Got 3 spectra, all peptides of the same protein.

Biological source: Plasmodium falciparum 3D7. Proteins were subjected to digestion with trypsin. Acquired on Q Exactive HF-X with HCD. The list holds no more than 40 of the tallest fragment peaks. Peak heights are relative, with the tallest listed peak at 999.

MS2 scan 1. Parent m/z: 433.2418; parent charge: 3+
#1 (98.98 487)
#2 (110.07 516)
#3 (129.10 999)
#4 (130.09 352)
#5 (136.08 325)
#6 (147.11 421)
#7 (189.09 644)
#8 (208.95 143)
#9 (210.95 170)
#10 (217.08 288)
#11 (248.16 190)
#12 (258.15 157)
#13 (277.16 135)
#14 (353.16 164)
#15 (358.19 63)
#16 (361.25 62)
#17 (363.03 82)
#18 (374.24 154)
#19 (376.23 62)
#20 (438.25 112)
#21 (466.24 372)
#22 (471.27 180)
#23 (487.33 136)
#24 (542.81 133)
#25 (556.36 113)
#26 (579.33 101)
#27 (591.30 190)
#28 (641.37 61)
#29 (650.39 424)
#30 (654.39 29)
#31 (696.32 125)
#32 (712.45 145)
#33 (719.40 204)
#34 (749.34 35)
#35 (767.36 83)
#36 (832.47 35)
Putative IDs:
* HTNILKDDITK	0.99
Labelled peaks: 110.07 (immonium H), 129.10 (y_1-H2O), 130.09 (y_1-NH3), 147.11 (y_1), 248.16 (y_2), 353.16 (b_3), 361.25 (y_3), 438.25 (a_4), 466.24 (b_4), 579.33 (b_5), 591.30 (y_5), 719.40 (y_6), 832.47 (y_7)

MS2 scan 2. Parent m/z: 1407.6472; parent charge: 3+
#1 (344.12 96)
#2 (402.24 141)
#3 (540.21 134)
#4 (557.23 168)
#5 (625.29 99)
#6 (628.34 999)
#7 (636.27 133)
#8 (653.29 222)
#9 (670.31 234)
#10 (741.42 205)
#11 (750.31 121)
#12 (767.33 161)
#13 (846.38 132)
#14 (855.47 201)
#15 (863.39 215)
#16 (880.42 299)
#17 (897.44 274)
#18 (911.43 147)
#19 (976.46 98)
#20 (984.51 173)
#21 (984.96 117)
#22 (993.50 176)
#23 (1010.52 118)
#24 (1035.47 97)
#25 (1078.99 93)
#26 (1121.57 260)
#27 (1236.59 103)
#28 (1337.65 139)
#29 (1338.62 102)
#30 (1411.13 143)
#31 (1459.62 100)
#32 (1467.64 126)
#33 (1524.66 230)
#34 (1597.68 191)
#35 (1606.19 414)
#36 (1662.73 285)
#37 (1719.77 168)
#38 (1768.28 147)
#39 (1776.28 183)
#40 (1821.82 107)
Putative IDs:
* NVDNNLNLLYNNSNNSFNSTFNQNQTDHENLPEQVR	0.99
Labelled peaks: 344.12 (int. DNN), 402.24 (y_3), 540.21 (b_5-NH3), 557.23 (b_5), 628.34 (y_5), 653.29 (b_6-NH3), 670.31 (b_6), 741.42 (y_6), 767.33 (b_7-NH3), 855.47 (y_7), 880.42 (b_8-NH3), 897.44 (b_8), 911.43 (y_15(2+)), 976.46 (y_16-NH3(2+)), 984.51 (y_8), 984.96 (y_16(2+)), 993.50 (b_9-NH3), 1010.52 (b_9), 1035.47 (y_17(2+)), 1078.99 (y_18(2+)), 1121.57 (y_9), 1236.59 (y_10), 1337.65 (y_11), 1467.64 (y_25(2+)), 1524.66 (y_26(2+)), 1597.68 (y_27-NH3(2+)), 1606.19 (y_27(2+)), 1662.73 (y_28(2+)), 1776.28 (y_30(2+)), 1821.82 (y_15)

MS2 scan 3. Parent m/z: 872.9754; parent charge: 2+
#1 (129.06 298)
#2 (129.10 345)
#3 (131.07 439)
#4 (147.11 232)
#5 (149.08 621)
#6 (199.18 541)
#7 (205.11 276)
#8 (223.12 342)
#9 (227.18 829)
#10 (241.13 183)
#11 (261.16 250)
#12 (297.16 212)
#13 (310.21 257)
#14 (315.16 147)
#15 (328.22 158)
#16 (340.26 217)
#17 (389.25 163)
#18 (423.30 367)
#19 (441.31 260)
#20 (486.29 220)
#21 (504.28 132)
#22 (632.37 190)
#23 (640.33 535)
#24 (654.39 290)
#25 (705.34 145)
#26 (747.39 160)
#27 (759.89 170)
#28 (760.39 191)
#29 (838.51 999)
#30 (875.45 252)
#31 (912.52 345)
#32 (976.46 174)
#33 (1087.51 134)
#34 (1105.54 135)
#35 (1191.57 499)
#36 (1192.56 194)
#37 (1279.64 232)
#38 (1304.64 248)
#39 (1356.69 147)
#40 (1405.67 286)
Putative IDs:
* LLLTLSQNDDKDKNK	0.99
Labelled peaks: 129.10 (y_1-H2O), 147.11 (y_1), 199.18 (a_2), 227.18 (b_2), 261.16 (y_2), 310.21 (int. LLT-H2O), 328.22 (int. LLT), 340.26 (b_3), 389.25 (y_3), 423.30 (b_4-H2O), 441.31 (b_4), 504.28 (y_4), 632.37 (y_5), 747.39 (y_6), 759.89 (y_13(2+)), 760.39 (y_13(2+) iso1), 976.46 (y_8), 1087.51 (y_9-NH3), 1191.57 (y_10), 1304.64 (y_11), 1356.69 (b_12), 1405.67 (y_12)

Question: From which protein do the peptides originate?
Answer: Rhoptry protein (PF3D7_1229300, Q8I5C6).

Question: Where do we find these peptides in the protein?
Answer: HTNILKDDITK (161-171), LLLTLSQNDDKDKNK (215-229), NVDNNLNLLYNNSNNSFNSTFNQNQTDHENLPEQVR (314-349).

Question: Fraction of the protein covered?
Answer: The coverage comes to 62 of 990 residues, or 6%.